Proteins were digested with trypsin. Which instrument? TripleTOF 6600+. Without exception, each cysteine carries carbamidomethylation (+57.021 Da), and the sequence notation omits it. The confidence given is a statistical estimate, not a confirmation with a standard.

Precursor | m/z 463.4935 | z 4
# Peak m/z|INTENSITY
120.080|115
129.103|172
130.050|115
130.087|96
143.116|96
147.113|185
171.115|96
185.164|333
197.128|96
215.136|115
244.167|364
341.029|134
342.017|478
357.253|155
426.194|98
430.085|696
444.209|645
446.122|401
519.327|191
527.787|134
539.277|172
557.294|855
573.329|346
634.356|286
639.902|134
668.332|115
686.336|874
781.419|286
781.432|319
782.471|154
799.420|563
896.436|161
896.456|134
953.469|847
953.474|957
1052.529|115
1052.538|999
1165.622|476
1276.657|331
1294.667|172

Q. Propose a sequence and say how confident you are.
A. KGEEIEIVGDFDKPFK - 98%

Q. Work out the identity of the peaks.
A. 120.080: imm(F), 129.103: y1-H2O, 130.087: y1-NH3, 147.113: y1, 426.194: b4-H2O, 444.209: b4, 519.327: y4, 539.277: b5-H2O, 557.294: b5, 634.356: y5, 668.332: b6-H2O, 686.336: b6, 781.419: y6, 799.420: b7, 896.456: y7, 953.474: y8, 1052.529: b10-H2O, 1052.538: y9, 1165.622: y10, 1276.657: y11-H2O, 1294.667: y11

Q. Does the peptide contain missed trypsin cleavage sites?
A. 1 missed, following K1.

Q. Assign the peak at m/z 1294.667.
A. m/z 1294.667: y11, the last 11 residues (EIVGDFDKPFK), charge 1+.